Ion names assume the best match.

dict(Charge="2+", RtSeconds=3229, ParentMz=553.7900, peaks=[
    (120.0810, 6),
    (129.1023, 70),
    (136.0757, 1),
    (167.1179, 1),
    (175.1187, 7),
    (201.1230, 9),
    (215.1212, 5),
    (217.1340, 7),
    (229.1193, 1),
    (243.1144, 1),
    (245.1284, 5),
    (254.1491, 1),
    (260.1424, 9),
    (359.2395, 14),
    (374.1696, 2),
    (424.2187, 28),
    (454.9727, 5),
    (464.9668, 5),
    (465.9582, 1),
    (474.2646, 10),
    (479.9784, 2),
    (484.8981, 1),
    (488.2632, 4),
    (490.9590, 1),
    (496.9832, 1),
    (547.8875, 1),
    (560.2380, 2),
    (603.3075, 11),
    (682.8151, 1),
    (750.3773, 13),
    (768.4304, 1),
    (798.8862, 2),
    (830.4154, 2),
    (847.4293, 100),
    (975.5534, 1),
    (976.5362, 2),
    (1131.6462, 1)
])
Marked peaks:
847.43: y7+
424.22: y7++
359.24: y3+
750.38: y6+
603.31: y5+
474.26: y4+
260.14: b2+
217.13: PF-CO internal
175.12: y1+
120.08: F immonium
245.13: PF internal
488.26: y8++
560.24: PFEDA internal
374.17: PFE internal
243.11: b2-NH3+
Best hit: MKPFEDALR - 0.90
Modifications: none
Elemental formula: C49H79N13O14S
Monoisotopic mass: 1105.5590 Da
Precursor neutral mass: 1105.565 Da
Stretches of unproven order: A7-L8

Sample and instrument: Organism: Homo sapiens. Tandem mass spectra were obtained by HCD.